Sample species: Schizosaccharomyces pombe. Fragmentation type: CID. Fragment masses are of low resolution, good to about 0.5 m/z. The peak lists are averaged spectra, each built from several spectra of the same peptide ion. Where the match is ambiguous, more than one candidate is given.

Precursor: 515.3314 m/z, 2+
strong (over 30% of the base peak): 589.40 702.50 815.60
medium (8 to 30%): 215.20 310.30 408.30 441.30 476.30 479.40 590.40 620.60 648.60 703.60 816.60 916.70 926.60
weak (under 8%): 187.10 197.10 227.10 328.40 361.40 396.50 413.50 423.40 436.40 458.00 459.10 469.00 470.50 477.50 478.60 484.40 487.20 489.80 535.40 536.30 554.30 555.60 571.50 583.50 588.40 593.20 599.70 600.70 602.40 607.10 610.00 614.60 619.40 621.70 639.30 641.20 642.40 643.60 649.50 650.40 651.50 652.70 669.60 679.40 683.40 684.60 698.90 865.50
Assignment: LTLLLDTIK
Assignment confidence: 99%
PTMs: none; Formula: C48H88N10O14; Theoretical neutral mass: 1028.6481 Da; Cleavages seen: 6 of 8; Protein match: Sorting nexin-4 (snx4, O14243); Species: Schizosaccharomyces pombe
What each peak is: 187.10 is a2; 197.10 is b2-18; 215.20 is b2; 310.30 is b3-18; 328.40 is b3; 361.40 is y3; 408.30 is y7(2+); 423.40 is b4-18; 441.30 is b4; 476.30 is y4; 589.40 is y5; 590.40 is y5+i; 651.50 is b6-18; 669.60 is b6; 702.50 is y6; 703.60 is y6+i; 815.60 is y7; 816.60 is y7+i; 865.50 is b8-18; 916.70 is y8